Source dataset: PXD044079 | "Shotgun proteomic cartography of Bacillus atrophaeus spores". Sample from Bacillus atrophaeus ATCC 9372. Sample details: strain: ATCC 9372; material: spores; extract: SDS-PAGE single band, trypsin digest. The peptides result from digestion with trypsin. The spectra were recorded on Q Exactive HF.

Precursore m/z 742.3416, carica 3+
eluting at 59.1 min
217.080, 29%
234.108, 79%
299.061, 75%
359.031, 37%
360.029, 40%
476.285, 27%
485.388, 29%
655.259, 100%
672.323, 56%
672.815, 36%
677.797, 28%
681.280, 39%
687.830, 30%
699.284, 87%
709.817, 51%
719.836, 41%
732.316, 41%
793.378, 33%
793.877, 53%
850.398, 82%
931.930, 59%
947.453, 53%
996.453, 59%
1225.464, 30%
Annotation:
y2+ +TN	234.11
b8+	947.45
b12++	672.32
b14++ +IE	793.38
b15++ +N	850.40
b16++ +Y	931.93
b17++ +E	996.45
y2-NH3+	217.08
b14++ iso1	793.88
Best match: YLNGERVDHGTTIENYETN [fairly confident, 90%]
Molecular formula: C94H141N27O36; Mass error: -0.1 ppm; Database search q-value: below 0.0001; Species: Bacillus atrophaeus; Observed mass: 2224.003 Da